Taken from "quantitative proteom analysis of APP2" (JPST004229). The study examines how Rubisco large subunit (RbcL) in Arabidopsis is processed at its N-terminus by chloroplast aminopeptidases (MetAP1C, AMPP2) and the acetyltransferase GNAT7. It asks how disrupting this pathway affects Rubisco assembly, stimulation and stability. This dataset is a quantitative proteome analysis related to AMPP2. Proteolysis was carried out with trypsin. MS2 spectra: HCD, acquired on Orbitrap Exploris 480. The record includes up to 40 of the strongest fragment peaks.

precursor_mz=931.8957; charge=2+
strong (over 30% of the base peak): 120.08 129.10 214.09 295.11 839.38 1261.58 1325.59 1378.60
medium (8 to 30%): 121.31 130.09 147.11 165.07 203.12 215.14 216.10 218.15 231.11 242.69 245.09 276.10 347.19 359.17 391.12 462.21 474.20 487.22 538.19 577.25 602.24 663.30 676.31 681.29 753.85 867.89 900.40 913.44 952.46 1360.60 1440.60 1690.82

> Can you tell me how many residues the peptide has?
15 residues long.

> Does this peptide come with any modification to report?
Yes, the peptide is modified: oxidation on M2 and oxidation on M6.

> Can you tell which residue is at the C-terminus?
Lysine [K].

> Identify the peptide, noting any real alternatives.
1. FM[+15.9949]QDPM[+15.9949]EIYVDDEAK (prob. 0.99)

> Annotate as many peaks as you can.
120.08 Imm-F; 129.10 y1-H2O; 130.09 y1-NH3; 147.11 y1; 218.15 y2; 231.11 b2-CH4SO; 245.09 internal PM[+15.9949]; 276.10 internal M[+15.9949]Q; 295.11 b2; 347.19 y3; 359.17 b3-CH4SO; 391.12 internal M[+15.9949]QD; 462.21 y4; 474.20 b4-CH4SO; 538.19 b4; 577.25 y5; 663.30 y11++; 676.31 y6; 839.38 y7; 952.46 y8; 1261.58 y11-CH4SO; 1325.59 y11; 1440.60 y12

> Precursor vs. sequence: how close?
Computed m/z 931.8948, giving +1.0 ppm error.

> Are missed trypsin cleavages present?
Missed sites: 0.

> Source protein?
DEAD-box ATP-dependent RNA helicase 56 (RH56, Q9LFN6), residues 243 to 257 (other genes whose proteins hold it: 2).